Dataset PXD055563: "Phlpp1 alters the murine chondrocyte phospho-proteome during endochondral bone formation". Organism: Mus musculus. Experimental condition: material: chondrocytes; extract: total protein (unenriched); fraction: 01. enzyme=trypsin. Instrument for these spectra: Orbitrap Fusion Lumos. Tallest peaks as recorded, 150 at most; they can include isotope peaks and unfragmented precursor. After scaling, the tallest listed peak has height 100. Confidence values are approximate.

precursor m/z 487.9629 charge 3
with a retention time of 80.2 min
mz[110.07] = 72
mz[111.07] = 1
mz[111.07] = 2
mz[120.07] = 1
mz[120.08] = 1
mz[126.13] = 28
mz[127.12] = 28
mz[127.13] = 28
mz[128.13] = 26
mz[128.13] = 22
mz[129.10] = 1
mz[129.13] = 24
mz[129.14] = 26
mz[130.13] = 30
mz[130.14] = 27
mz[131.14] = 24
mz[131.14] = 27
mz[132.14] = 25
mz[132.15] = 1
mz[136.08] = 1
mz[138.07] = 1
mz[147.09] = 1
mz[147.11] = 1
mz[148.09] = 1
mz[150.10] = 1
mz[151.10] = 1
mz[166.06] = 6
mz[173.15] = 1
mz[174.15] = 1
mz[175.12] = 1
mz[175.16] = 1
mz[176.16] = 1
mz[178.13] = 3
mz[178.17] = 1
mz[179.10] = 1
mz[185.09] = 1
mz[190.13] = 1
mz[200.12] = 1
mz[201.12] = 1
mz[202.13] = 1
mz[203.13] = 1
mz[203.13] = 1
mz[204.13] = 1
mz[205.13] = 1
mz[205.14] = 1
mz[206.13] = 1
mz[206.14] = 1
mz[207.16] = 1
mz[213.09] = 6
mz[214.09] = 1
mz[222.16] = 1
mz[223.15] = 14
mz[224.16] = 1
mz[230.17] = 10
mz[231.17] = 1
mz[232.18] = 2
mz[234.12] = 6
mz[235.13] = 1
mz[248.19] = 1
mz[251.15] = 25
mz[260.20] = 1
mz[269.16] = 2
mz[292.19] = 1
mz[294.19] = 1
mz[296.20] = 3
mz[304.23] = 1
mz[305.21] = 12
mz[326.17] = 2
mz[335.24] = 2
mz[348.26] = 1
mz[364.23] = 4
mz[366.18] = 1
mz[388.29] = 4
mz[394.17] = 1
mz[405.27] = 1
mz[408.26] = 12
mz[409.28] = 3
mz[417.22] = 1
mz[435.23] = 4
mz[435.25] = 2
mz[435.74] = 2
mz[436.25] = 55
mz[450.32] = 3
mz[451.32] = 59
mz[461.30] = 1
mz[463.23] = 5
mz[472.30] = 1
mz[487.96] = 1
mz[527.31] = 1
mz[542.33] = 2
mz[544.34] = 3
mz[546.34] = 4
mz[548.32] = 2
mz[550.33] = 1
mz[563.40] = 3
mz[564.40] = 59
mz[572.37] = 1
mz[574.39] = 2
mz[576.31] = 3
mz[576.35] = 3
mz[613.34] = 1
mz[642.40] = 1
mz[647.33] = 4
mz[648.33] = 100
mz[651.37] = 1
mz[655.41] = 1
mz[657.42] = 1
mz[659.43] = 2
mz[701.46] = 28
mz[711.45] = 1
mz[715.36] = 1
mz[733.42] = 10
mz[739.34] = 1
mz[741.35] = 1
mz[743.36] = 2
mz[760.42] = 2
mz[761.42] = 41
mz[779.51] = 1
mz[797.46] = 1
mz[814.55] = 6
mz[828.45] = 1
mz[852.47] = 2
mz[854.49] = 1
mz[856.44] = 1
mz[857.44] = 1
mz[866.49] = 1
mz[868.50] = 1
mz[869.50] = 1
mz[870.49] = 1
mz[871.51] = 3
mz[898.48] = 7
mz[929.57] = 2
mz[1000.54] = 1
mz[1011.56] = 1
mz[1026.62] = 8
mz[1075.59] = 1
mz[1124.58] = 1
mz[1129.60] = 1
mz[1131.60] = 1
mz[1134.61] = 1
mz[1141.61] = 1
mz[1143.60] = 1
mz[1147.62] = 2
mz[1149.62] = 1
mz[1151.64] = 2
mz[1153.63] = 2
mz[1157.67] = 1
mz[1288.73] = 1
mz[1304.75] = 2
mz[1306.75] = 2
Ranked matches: {"[+304.2071]-MPDLHLK[+304.2071]": 0.99}
Chemical formula: C54[13C]14H114N12[15N]4O16S; Calculated monoisotopic mass: 1460.8671 Da; Mass error: -0.1 ppm; Bond coverage: 6 of 6; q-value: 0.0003; Protein match: AHNAK nucleoprotein (Ahnak, E9Q616)
Interpreted peaks: imm. H (110.07) | imm. H iso1 (111.07) | reporter ion (126.13) | reporter ion (127.12) | reporter ion (127.13) | reporter ion (128.13) | reporter ion (128.13) | reporter ion (129.13) | reporter ion (129.14) | reporter ion (130.13) | reporter ion (130.14) | reporter ion (131.14) | reporter ion (131.14) | reporter ion (132.14) | reporter ion (132.15) | PD-CO internal (185.09) | PD internal (213.09) | PD internal iso1 (214.09) | LH-CO internal (223.15) | LH-CO internal iso1 (224.16) | LH internal (251.15) | whole tag (305.21) | PDL internal (326.17) | LHL internal (364.23) | DLH internal (366.18) | a1 (408.26) | b1 (436.25) | y1 (451.32) | PDLH internal (463.23) | p+++ (487.96) | y2 (564.40) | PDLHL internal (576.31) | b3 (648.33) | y3 (701.46) | a4 (733.42) | b4 (761.42) | y4 (814.55) | b5 (898.48) | y5 (929.57) | b6 (1011.56) | y6 (1026.62)